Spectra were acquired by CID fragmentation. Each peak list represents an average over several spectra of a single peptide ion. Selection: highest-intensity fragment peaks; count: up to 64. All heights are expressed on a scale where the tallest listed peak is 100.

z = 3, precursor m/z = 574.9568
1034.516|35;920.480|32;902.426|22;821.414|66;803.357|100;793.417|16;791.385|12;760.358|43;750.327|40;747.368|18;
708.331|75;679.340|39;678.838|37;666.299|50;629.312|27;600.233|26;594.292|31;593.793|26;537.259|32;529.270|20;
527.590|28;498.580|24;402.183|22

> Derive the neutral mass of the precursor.
A neutral mass of 1721.849 Da follows from (m/z − 1.00728) × 3.

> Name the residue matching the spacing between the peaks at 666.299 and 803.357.
The observed gap, 137.058, agrees with the residue mass of histidine (H), 137.059.

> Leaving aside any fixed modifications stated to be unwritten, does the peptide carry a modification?
Yes. Present: deamidation on N15.

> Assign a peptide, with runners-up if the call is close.
AASHGGLNLVHEAFN[+0.9840]GK 99%

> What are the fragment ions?
402.18 (y7^2) | 498.58 (y14^3) | 527.59 (y15^3) | 529.27 (b11^2) | 537.26 (y5) | 593.79 (b12^2) | 594.29 (b7) | 629.31 (b13^2) | 666.30 (y6) | 678.84 (y13^2) | 679.34 (y13^2+i) | 708.33 (b8) | 747.37 (y14^2) | 760.36 (b15^2) | 793.42 (a9) | 803.36 (y7) | 821.41 (b9) | 902.43 (y8) | 920.48 (b10)